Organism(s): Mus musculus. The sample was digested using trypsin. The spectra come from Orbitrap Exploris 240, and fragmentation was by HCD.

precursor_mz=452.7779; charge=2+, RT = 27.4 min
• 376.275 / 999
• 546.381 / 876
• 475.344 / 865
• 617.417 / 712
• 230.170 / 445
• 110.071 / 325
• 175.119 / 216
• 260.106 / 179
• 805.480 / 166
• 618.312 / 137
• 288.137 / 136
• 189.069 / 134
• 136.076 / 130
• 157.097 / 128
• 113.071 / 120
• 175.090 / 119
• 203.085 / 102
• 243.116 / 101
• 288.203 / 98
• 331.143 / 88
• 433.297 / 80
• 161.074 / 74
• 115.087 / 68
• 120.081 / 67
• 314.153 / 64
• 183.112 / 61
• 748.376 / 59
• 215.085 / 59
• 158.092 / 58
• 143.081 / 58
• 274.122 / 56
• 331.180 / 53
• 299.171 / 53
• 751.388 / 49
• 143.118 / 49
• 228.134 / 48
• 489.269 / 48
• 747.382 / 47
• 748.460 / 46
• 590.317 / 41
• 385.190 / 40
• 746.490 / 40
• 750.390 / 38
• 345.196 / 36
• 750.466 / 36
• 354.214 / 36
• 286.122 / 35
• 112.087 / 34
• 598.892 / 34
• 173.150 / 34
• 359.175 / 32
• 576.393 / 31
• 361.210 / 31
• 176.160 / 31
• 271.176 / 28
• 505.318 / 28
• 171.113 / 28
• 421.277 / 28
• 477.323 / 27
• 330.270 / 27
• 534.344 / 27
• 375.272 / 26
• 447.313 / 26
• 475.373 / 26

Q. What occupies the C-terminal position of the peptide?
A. K, that is, lysine.

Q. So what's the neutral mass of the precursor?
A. 903.541 Da = 2 × (m/z − 1.00728).

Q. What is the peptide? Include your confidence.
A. VGMAAVK[TMT6plex] - 99%

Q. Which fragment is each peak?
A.
115.087 → internal AA-CO
143.081 → internal AA
143.118 → internal AV-CO
157.097 → b2+
161.074 → internal GM-CO
171.113 → internal AV
175.090 → internal MA-CO
189.069 → internal GM
203.085 → internal MA
230.170 → tag ion
260.106 → internal GMA
274.122 → internal MAA
288.137 → b3+
331.143 → internal GMAA
331.180 → a4+
359.175 → b4+
376.275 → y1+
475.344 → y2+
546.381 → y3+
617.417 → y4+
748.460 → y5+
805.480 → y6+

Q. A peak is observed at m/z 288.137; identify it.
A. The peak at m/z 288.137 is b3+: the first 3 residues (VGM), charge 1+.

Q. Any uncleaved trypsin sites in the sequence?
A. No missed sites.

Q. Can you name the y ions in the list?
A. y1, y2, y3, y4, y5 and y6.